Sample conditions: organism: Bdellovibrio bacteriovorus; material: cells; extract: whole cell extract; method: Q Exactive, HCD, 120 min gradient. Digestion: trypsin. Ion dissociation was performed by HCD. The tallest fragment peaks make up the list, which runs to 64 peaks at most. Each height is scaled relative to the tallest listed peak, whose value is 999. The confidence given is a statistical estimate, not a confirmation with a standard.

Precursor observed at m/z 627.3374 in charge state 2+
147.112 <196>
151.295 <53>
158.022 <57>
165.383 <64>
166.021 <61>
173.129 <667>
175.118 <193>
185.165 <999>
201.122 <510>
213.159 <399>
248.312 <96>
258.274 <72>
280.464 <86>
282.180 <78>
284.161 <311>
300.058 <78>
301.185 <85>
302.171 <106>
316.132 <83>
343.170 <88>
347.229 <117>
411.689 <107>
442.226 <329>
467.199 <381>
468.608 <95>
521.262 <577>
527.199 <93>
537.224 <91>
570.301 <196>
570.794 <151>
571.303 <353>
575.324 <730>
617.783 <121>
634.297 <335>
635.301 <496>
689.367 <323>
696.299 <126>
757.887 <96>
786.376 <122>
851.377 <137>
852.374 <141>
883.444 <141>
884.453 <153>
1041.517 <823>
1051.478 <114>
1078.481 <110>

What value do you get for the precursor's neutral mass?
1252.660 Da [(m/z − 1.00728) × 2].

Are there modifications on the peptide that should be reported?
No reportable modification.

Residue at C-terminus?
K, that is, lysine.

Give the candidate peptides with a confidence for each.
LVSAGHNPMSIK
Certainty: 99%

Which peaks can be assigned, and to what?
147.112 is y1; 173.129 is int. SI-CO; 185.165 is a2; 201.122 is int. SI; 213.159 is b2; 282.180 is b3-H2O; 316.132 is int. PMS; 347.229 is y3; 442.226 is y8++; 521.262 is y10++; 570.794 is y11++; 575.324 is y5; 689.367 is y6; 883.444 is y8; 884.453 is y8 isotope; 1041.517 is y10

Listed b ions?
b2.